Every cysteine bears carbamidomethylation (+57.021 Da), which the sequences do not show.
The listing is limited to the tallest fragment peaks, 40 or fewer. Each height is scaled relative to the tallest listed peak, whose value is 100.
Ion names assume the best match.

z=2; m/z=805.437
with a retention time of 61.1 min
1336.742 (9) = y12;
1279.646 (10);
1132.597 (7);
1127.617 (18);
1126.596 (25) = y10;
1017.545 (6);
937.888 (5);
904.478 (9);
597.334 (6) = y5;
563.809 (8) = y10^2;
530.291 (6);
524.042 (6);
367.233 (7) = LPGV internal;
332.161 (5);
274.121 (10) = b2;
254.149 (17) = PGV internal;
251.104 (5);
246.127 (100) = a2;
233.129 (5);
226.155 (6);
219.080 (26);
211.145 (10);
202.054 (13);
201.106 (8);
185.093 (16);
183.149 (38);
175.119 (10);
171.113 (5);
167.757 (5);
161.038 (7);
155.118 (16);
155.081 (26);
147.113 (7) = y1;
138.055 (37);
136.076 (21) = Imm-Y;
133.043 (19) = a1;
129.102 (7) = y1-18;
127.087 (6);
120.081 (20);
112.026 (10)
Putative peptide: CIPLPGVLYYSTVK (confidence 0.90)
Calculated mass: 1608.8586 Da
Matched intensity: 41%
Backbone bonds with an ion: 4 of 13
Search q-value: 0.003
Source protein: arsenite-transporting ATPase (TPE_1249, S6A8F6)
Neutral mass: 1608.859 Da

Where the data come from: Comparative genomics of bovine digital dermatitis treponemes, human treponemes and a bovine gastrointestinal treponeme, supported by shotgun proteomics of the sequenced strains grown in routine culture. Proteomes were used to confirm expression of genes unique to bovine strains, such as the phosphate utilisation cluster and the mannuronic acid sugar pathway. Experimental condition: organism: Treponema pedis; material: cell pellet. Enzymatic digestion was performed using trypsin. Spectra were acquired on Q Exactive.